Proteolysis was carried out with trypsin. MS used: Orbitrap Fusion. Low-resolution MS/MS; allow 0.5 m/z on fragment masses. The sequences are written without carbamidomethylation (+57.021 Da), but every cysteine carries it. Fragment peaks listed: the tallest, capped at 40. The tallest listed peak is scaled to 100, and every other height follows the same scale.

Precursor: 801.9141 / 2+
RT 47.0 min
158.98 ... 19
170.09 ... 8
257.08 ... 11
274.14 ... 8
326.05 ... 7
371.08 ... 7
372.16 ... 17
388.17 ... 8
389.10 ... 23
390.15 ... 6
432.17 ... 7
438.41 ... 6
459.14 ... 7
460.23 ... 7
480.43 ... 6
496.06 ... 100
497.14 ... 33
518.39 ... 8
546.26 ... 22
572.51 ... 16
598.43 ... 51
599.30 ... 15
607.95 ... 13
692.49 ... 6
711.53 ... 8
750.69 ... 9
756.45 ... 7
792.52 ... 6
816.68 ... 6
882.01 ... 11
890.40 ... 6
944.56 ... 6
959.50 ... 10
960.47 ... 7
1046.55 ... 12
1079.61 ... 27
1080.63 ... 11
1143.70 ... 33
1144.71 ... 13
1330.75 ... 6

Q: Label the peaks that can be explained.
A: 388.17 -> y3, 598.43 -> y5, 711.53 -> y6, 959.50 -> y8, 480.43 -> y8++, 1046.55 -> y9, 1143.70 -> y10, 572.51 -> y10++, 607.95 -> y11++, 274.14 -> b2, 389.10 -> b3, 460.23 -> b4, 371.08 -> b3-H2O, 432.17 -> a4, 257.08 -> y2-H2O or b2-NH3, 390.15 -> b3 iso1, 599.30 -> y5 iso1, 960.47 -> y8 iso1, 1144.71 -> y10 iso1

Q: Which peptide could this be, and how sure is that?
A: {"WSDAPSTM[Oxidation]IPIIQK": "very strong, 99%"}

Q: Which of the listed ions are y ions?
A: y3, y5, y6, y8, y9, y10 and y11.